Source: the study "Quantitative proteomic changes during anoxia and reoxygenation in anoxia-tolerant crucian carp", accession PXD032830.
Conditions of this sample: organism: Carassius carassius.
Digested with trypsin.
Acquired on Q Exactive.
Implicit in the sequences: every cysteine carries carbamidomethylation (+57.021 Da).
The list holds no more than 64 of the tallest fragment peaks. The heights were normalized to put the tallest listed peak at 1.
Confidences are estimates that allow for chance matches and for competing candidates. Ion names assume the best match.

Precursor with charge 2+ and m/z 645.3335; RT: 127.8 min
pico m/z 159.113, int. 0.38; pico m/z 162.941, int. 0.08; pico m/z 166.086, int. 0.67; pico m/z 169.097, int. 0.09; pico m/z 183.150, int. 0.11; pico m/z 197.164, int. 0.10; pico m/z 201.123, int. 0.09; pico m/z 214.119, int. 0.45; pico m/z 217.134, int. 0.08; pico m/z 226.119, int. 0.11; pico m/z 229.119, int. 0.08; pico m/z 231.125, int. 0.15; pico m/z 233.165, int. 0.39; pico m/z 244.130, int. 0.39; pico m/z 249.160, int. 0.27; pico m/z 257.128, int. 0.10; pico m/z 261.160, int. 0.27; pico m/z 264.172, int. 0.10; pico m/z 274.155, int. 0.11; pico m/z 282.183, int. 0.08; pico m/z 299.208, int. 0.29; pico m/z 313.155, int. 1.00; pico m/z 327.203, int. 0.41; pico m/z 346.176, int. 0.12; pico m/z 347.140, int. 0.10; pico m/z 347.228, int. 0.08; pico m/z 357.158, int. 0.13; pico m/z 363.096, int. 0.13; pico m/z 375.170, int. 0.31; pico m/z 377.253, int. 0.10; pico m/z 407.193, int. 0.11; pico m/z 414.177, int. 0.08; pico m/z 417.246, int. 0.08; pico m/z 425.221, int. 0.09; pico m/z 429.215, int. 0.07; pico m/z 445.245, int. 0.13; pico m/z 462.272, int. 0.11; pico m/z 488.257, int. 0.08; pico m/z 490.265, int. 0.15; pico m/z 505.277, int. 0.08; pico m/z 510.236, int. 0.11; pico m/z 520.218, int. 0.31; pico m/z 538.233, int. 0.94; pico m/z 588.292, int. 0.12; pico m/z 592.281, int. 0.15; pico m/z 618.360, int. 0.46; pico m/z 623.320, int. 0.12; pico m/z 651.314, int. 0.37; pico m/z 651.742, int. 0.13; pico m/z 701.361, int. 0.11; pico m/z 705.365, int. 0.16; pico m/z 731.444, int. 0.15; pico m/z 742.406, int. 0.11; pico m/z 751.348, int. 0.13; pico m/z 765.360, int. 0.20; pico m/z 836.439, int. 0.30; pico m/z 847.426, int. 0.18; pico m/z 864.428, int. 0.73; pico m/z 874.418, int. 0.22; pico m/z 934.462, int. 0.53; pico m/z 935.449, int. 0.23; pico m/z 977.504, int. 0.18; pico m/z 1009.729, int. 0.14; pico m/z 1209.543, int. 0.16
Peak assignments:
- 166.086: y1
- 214.119: int(GGV)
- 313.155: y2
- 327.203: int(IGGV)
- 357.158: b3-H2O
- 375.170: b3
- 407.193: int(DKY)
- 462.272: int(KYIG)
- 510.236: a4
- 520.218: b4-H2O
- 538.233: b4
- 623.320: a5
- 651.314: b5
- 765.360: b7
- 836.439: a8
- 864.428: b8
- 977.504: b9
Call: MDKYIGGVIFF (confidence 99%)
Modified residues: none; Formula: C63H92N12O15S; Precursor error: -0.1 ppm; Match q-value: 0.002; Stretches of unproven order: M1-K3